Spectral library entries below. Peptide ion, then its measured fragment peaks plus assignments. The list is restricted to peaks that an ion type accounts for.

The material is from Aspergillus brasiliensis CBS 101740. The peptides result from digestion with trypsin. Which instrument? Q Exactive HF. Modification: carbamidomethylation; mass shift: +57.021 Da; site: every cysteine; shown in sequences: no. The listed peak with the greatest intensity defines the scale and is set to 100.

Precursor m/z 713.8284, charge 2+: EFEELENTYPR
120.081 ... 69 imm F
175.118 ... 53 y1
249.124 ... 100 a2
272.172 ... 98 y2
779.374 ... 72 y6
892.445 ... 87 y7
1021.491 ... 52 y8
1150.529 ... 84 y9
Match confidence: 99%

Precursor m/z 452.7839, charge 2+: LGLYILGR
86.097 ... 100 imm L/I
136.075 ... 15 imm Y
143.118 ... 9 a2
171.113 ... 16 b2
175.120 ... 11 y1
345.225 ... 11 y3
458.308 ... 20 y4
621.369 ... 31 y5
791.477 ... 12 y7
Match confidence: 99%

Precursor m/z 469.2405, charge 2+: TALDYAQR
74.061 ... 14 a1
86.097 ... 100 imm L/I
136.076 ... 33 imm Y
145.097 ... 71 a2
173.092 ... 39 b2
175.119 ... 34 y1
537.281 ... 26 y4
652.302 ... 34 y5
765.381 ... 25 y6
Match confidence: 98%